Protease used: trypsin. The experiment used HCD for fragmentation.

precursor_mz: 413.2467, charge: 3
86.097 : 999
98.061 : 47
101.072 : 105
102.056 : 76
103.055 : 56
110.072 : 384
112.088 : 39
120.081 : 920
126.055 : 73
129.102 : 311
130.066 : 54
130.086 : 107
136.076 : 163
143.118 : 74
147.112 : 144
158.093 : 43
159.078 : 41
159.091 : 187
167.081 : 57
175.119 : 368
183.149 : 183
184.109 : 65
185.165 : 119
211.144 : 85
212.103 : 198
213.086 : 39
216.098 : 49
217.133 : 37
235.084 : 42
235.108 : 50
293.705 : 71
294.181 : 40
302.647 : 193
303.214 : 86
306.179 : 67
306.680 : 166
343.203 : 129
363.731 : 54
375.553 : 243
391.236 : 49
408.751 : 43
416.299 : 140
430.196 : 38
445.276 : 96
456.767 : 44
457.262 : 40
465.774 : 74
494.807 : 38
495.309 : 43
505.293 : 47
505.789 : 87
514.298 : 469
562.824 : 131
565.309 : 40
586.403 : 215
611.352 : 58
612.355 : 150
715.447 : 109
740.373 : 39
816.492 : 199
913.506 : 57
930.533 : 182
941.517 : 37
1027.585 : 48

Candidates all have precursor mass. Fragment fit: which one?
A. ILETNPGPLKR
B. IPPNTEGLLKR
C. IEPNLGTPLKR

Candidate B. Matched b and y ions by option: 6 for A, 14 for B and 4 for C.

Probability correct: 99%
Assigned peaks: [(175.119, "y1 +R"), (303.214, "y2 +K"), (416.299, "y3 +L"), (586.403, "y5 +GL"), (293.705, "y5^2"), (715.447, "y6 +E"), (816.492, "y7 +T"), (408.751, "y7^2"), (930.533, "y8 +N"), (465.774, "y8^2"), (1027.585, "y9 +P"), (514.298, "y9^2"), (343.203, "y9^3"), (562.824, "y10^2 +P"), (375.553, "y10^3"), (211.144, "b2 +IP"), (158.093, "y1-17"), (913.506, "y8-17"), (456.767, "y8-18^2"), (457.262, "y8-17^2"), (505.293, "y9-18^2"), (505.789, "y9-17^2"), (183.149, "a2"), (184.109, "int. PN-28"), (212.103, "int. PN"), (216.098, "int. NT"), (86.097, "imm(L/I)"), (102.056, "imm(E)"), (112.088, "imm(R-17)")]